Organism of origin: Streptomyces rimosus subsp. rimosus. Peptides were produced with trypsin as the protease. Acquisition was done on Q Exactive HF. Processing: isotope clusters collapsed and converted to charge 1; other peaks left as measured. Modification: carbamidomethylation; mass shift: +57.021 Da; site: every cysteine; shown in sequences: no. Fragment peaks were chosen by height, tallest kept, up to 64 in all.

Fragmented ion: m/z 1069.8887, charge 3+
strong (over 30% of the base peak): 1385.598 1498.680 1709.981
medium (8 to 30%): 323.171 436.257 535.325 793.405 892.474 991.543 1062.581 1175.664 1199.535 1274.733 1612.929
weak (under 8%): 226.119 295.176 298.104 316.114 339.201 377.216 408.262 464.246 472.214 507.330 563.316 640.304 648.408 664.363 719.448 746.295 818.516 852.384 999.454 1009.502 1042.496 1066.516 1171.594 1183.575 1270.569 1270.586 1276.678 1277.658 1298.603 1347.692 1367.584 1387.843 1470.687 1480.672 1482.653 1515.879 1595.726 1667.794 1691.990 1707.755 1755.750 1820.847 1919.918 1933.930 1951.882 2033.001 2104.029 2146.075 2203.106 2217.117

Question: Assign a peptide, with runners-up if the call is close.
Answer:
1. AEDRPAPDFAEADLPPQIVLAVVETVSTTR 99%

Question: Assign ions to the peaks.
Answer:
ion	m/z
int(PQ)	226.119
b3-H2O	298.104
b3	316.114
int(PPQ)	323.171
int(PQI)	339.201
y3	377.216
int(LPPQ)	436.257
y4	464.246
b4	472.214
int(PPQIV)	535.325
y5	563.316
b6	640.304
int(PPQIVL)	648.408
y6	664.363
y7	793.405
b8	852.384
y8	892.474
y9	991.543
b9	999.454
y10	1062.581
y11	1175.664
b11	1199.535
b12	1270.569
y12	1274.733
b13-H2O	1367.584
b13	1385.598
a14	1470.687
b14-H2O	1480.672
b14	1498.680
y14	1515.879
b15	1595.726
y15	1612.929
y16	1709.981
b17	1820.847
b18	1933.930
b19	2033.001
b20	2146.075
b21	2217.117

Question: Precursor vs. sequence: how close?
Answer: Calc. m/z 1069.8893, error -0.5 ppm.

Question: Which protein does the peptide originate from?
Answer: Putative restriction endonuclease domain-containing protein (SRIMR7_20280, A0ABY3Z4K4), residues 80 to 109.